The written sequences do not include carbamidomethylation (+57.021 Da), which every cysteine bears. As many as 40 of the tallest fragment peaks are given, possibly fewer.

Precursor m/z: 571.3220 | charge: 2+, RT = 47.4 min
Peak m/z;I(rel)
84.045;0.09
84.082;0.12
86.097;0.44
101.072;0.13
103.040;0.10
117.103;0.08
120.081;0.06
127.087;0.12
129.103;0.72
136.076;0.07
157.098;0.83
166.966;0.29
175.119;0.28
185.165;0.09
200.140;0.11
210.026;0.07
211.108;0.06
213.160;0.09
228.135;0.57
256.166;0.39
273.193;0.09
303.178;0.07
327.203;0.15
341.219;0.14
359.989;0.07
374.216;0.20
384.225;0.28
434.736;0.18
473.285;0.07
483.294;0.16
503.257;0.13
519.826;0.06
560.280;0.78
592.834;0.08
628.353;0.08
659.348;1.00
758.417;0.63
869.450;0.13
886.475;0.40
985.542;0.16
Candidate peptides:
* [+43.0058]-IVQVVGEAQR	fairly high
Chemical formula: C48H84N16O16
Precursor mass error: +3.8 ppm
Intensity explained: 82%
Backbone bonds with an ion: 9 of 9
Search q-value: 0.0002
Neutral mass: 1140.629 Da
Residues the ladder does not order: none
Marked peaks: imm E-H2O 84.045, imm L/I 86.097, imm Q 101.072, a1 129.103, b1 157.098, y1 175.119, internal-VQ-CO 200.140, internal-VQ 228.135, b2 256.166, y2 303.178, internal-VQV 327.203, y3 374.216, b3 384.225, y8-H2O(2+) 434.736, b4 483.294, y4 503.257, y5 560.280, y6 659.348, y7 758.417, y8-NH3 869.450, y8 886.475, y9 985.542

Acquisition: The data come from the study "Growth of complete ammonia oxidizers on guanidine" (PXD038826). Organism of origin: Candidatus Nitrospira inopinata. Digestion: trypsin. Spectra were acquired by HCD fragmentation; the instrument was Q Exactive HF.